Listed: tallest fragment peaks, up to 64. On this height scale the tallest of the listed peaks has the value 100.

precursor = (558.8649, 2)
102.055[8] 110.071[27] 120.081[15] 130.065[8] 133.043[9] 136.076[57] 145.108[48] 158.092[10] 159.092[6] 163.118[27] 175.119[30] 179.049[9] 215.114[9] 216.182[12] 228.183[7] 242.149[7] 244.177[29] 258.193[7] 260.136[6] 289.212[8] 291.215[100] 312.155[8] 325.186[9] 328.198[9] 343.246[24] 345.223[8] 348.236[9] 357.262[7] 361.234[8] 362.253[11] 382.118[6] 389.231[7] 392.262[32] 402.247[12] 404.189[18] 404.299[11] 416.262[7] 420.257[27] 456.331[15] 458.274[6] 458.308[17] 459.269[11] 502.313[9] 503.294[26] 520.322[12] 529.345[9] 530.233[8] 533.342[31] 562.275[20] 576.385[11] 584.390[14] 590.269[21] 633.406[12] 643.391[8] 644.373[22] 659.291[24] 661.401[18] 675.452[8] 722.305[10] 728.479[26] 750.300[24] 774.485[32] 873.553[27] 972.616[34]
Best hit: (+144.10)-VVLQLEK(+144.10)
Assignment confidence: firm, 99%
Modifications: an iTRAQ 4-plex tag on the N-terminus and an iTRAQ 4-plex tag on K7 | Chemical formula: C46[13C]6H93N11[15N]2O13 | Mass error: -0.5 ppm | Bond coverage: 6 of 6 | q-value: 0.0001
What each peak is:
102.055: imm(E)
145.108: cleaved tag
216.182: a1
244.177: b1
291.215: y1
343.246: b2
402.247: y2-H2O
420.257: y2
456.331: b3
533.342: y3
584.390: b4
643.391: y4-H2O
644.373: y4-NH3
661.401: y4
774.485: y5
873.553: y6

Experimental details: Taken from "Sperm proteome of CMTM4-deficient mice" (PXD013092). Sample species: Mus musculus. Recorded for this sample: material: sperm; itraq mix: Cmtm4 knockout and wild type. The proteins underwent trypsin digestion. Instrument used: Q Exactive.